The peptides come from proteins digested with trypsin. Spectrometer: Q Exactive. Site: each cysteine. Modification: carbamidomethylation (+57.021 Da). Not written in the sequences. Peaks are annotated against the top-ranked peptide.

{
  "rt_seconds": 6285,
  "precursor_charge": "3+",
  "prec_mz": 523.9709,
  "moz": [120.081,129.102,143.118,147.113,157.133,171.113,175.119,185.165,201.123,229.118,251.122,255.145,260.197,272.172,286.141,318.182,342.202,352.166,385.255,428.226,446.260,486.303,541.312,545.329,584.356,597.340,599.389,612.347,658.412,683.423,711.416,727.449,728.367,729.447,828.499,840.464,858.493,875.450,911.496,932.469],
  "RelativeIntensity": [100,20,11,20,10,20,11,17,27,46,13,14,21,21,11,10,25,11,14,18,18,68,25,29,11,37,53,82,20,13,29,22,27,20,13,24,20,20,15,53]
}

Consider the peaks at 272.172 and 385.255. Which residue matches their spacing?
The gap is 113.083, which matches leucine or isoleucine (L/I), residue mass 113.084.

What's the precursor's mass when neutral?
1568.891 Da, which is the difference m/z − 1.00728 multiplied by 3.

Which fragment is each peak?
| m/z | ion |
|---|---|
| 120.08 | imm. F |
| 175.12 | y1+ |
| 201.12 | a2+ |
| 229.12 | b2+ |
| 255.15 | y2-NH3+ |
| 272.17 | y2+ |
| 342.20 | b3+ |
| 385.26 | y3+ |
| 486.30 | y4+ |
| 599.39 | y5+ |
| 727.45 | y6+ |
| 828.50 | y7+ |

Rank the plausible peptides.
LDLVFGPTQLTLPR 0.99
Further peaks fit a co-eluting peptide: RGVDLAVEAIVADLK (3+, m/z 523.64): y1+ 147.11, y2+ 260.20, b4+ 428.23, y4+ 446.26, b5+ 541.31, y5+ 545.33, b6+ 612.35, y6+ 658.41, b7+ 711.42, y7+ 729.45, y8+ 858.49, b9+ 911.50